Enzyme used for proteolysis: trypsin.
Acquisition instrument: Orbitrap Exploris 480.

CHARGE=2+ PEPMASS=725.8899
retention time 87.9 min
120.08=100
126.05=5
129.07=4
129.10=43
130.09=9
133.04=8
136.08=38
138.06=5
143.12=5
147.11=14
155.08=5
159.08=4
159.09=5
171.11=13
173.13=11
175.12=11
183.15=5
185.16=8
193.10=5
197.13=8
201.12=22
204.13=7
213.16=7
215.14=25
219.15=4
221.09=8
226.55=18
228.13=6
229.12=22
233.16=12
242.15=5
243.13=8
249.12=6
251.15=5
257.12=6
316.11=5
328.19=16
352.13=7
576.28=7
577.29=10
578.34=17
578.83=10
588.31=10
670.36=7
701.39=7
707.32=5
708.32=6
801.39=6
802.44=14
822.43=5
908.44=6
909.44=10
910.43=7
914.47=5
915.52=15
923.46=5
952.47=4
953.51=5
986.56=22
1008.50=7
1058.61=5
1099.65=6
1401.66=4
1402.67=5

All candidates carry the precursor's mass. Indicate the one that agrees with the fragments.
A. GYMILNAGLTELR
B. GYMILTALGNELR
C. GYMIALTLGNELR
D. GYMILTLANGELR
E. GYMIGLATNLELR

The answer is C, GYMIALTLGNELR.

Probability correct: 0.99
Annotated peaks: 136.08 [imm. Y], 175.12 [y1], 193.10 [a2], 221.09 [b2], 352.13 [b3], 588.31 [y5], 701.39 [y6], 802.44 [y7], 915.52 [y8], 986.56 [y9], 1099.65 [y10]